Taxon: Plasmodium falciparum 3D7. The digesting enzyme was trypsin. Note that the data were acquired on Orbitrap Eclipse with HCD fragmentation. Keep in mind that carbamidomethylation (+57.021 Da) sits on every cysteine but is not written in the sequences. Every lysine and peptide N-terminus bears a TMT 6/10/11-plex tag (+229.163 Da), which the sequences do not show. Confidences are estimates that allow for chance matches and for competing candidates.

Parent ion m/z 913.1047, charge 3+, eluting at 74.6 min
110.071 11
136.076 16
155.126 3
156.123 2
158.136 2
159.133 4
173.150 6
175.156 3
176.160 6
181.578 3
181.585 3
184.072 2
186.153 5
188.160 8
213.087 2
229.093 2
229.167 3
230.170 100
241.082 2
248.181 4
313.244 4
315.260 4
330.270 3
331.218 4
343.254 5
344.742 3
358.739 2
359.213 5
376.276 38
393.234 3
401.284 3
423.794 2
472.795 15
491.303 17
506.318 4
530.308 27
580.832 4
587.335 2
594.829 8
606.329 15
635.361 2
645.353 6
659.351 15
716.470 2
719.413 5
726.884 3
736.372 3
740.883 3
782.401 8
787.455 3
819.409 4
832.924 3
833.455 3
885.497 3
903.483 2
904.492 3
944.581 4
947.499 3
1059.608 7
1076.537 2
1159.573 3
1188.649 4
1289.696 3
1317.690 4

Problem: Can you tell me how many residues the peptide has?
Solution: Peptide length = 16 residues.

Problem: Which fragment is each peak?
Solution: 376.276 = y1 | 491.303 = y2 | 606.329 = y3 | 719.413 = y4 | 833.455 = y5 | 947.499 = y6 | 1076.537 = y7 | 359.213 = b1 | 716.470 = b2 | 358.739 = b2++ | 944.581 = b4 | 472.795 = b4++ | 1059.608 = b5 | 530.308 = b5++ | 1188.649 = b6 | 594.829 = b6++ | 1317.690 = b7 | 659.351 = b7++ | 740.883 = b8++ | 1159.573 = y8-H3PO4 | 782.401 = b9-H3PO4++ | 331.218 = a1 | 1289.696 = a7 | 229.093 = int. NN | 136.076 = imm Y | 230.170 = cleaved tag

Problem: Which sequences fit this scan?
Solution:
#1 EKIDDEEYT[Phospho]ENNIDDK (confident)